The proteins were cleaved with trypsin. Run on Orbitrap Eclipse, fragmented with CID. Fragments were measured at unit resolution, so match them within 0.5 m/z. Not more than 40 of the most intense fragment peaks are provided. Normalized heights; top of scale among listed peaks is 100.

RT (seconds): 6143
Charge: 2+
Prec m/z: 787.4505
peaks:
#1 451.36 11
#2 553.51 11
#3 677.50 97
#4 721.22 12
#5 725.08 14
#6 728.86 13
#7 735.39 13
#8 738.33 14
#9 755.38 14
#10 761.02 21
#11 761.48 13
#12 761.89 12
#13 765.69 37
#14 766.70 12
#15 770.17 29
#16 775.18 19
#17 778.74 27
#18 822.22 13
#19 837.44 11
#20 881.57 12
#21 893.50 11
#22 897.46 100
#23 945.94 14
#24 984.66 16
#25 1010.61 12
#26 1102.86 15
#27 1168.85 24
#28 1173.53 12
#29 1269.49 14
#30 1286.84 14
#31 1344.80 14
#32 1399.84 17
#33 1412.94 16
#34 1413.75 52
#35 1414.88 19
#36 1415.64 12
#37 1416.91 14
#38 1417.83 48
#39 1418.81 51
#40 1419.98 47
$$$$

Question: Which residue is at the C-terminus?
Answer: R, that is, arginine.

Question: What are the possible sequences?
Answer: (tmtpro)-TFQTDLYLLR
Confidence in the match: 99%

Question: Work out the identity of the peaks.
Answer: y5 = 677.50, y7 = 893.50, y9 = 1168.85, b2 = 553.51, b5 = 897.46, b6 = 1010.61, b7 = 1173.53, b8 = 1286.84, b9 = 1399.84, prec-H2O(2+) = 778.74

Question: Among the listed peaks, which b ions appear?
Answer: b2, b5, b6, b7, b8 and b9.

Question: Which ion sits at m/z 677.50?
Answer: The peak at m/z 677.50 is assigned to y5, which represents the last 5 residues (LYLLR), charge 1+.

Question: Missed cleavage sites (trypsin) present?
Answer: Missed cleavages: none.